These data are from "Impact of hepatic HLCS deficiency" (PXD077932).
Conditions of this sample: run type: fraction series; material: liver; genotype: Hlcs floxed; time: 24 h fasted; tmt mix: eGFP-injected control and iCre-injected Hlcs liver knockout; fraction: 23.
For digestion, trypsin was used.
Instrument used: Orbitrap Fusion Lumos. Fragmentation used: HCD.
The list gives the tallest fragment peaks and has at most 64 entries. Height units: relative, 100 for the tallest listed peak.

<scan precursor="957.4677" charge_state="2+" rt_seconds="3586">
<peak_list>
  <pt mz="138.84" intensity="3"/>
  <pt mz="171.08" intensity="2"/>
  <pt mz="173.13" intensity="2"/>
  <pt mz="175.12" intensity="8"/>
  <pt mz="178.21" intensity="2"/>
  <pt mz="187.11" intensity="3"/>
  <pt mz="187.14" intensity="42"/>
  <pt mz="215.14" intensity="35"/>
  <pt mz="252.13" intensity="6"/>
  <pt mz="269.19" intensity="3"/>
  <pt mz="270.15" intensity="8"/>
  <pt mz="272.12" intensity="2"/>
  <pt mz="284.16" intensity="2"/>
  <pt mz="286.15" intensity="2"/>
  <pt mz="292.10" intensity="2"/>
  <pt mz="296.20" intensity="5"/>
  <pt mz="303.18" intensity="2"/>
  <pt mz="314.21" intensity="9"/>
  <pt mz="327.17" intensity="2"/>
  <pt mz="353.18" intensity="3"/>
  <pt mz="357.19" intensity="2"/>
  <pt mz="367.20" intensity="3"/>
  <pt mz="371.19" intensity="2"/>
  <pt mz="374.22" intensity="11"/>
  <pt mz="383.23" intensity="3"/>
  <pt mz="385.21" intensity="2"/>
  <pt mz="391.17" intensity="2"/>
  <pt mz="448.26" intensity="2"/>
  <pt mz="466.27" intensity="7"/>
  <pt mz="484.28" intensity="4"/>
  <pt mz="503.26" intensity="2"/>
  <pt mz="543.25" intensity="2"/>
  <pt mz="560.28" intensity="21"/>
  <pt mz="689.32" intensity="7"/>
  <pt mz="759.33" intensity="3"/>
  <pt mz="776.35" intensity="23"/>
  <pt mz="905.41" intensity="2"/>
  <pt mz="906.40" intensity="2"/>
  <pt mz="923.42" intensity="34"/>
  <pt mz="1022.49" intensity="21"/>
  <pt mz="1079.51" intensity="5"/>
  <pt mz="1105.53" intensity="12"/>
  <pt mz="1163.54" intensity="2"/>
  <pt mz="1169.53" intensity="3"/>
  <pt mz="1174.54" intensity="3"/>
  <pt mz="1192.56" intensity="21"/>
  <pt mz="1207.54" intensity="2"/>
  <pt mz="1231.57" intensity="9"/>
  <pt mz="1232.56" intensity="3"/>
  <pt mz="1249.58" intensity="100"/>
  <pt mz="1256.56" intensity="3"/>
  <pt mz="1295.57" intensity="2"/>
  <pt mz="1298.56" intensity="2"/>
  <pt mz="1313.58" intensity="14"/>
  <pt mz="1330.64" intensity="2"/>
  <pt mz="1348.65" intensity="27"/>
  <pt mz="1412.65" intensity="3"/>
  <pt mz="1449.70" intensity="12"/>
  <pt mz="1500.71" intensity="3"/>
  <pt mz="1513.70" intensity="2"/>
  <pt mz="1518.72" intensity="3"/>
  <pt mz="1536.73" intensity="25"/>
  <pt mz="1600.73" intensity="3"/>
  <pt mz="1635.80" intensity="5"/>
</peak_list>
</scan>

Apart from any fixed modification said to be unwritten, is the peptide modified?
Modified: yes (oxidation on M9).

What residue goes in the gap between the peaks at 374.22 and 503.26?
With a residue mass of 129.04, glutamate (E) matches the gap of 129.04.

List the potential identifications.
TLVSTVGSM[+15.9949]VFSEGEAQR (0.99)

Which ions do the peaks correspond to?
175.12 y1 | 187.11 int. VS | 187.14 a2 | 215.14 b2 | 286.15 y2-NH3 | 292.10 int. GSM[+15.9949] | 296.20 b3-H2O | 303.18 y2 | 314.21 b3 | 357.19 y3-NH3 | 374.22 y3 | 383.23 b4-H2O | 391.17 int. VGSM[+15.9949] | 484.28 b5-H2O | 503.26 y4 | 543.25 y5-NH3 | 560.28 y5 | 689.32 y6 | 759.33 y7-NH3 | 776.35 y7 | 905.41 y8-H2O | 906.40 y8-NH3 | 923.42 y8 | 1022.49 y9 | 1105.53 y10-CH4SO | 1169.53 y10 | 1192.56 y11-CH4SO | 1249.58 y12-CH4SO | 1256.56 y11 | 1295.57 y12-H2O | 1313.58 y12 | 1348.65 y13-CH4SO | 1412.65 y13 | 1449.70 y14-CH4SO | 1513.70 y14 | 1536.73 y15-CH4SO | 1600.73 y15 | 1635.80 y16-CH4SO

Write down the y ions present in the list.
y1, y2, y3, y4, y5, y6, y7, y8, y9, y10, y11, y12, y13, y14 and y15.

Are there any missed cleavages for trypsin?
Zero missed sites.